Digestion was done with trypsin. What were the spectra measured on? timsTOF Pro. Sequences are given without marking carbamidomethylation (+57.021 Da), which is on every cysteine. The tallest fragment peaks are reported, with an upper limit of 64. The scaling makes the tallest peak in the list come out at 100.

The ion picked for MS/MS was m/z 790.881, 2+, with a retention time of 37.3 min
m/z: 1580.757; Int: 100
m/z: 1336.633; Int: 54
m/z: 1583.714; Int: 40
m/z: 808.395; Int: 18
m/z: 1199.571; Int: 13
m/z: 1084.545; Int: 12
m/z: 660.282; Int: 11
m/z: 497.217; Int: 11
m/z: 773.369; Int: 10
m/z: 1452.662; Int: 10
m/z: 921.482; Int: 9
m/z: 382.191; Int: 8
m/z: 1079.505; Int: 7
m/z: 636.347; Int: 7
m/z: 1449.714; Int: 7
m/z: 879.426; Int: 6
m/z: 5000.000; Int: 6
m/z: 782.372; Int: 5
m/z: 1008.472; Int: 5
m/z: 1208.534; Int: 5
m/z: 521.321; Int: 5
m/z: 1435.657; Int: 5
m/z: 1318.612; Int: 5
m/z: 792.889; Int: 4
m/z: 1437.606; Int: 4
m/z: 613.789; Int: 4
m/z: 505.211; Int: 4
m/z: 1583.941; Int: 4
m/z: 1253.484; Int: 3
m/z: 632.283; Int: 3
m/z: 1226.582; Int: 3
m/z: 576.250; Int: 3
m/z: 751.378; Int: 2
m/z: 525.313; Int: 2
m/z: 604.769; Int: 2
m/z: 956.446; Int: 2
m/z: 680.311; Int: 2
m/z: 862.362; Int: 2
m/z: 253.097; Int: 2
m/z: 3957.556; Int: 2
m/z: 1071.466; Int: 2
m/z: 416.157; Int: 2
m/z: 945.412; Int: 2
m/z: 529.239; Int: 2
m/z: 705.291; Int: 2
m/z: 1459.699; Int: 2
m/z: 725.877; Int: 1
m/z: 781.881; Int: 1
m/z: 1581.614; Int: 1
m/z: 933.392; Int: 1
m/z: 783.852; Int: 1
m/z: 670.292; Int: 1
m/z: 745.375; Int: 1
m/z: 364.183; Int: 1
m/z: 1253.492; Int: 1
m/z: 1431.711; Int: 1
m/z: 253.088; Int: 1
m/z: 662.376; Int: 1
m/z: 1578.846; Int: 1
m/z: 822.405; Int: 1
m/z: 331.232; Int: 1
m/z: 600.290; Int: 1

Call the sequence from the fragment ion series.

From precursor m/z 790.881 and charge 2+, the neutral mass comes to 1579.747 Da.

y series, read from the C-terminus, beginning at water plus a proton (19.018):
y 521.321: +502.303 = an open gap
y 636.347: +115.026 = D
y 751.378: +115.031 = D
y 808.395: +57.017 = G
y 921.482: +113.087 = L/I
y 1084.545: +163.063 = Y
y 1199.571: +115.026 = D
y 1336.633: +137.062 = H
y 1449.714: +113.081 = L/I
From the final y ion to the full peptide (MH+): 131.04 = M

The b ladder begins at 1.007 (a proton) and is read from the N-terminus:
b 382.191: +381.184 = an open gap
b 497.217: +115.026 = D
b 660.282: +163.065 = Y
b 773.369: +113.087 = L/I
b 945.412: +172.043 = a mass that would fit D + G

Result: MLHDYLGDD[502.303 Da], incomplete where a mass is shown. Mass does not tell L from I, so L stands for either.

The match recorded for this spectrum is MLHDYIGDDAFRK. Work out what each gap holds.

The gap of 502.303 is AFRK, calculated 502.302.
The peptide's calculated mass is 1579.745 Da.

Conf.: confident
Peak annotations:
1580.757: prec
1336.633: y11
808.395: y7
1199.571: y10
1084.545: y9
660.282: b5
497.217: b4
773.369: b6
921.482: y8
382.191: b3
636.347: y5
1449.714: y12
782.372: prec-NH3++
521.321: y4
1318.612: y11-H2O
632.283: a5
751.378: y6
416.157: internal HDY
945.412: b8
529.239: internal LHDY
781.881: prec-H2O++
745.375: a6
364.183: b3-H2O
1431.711: y12-H2O
600.290: y10++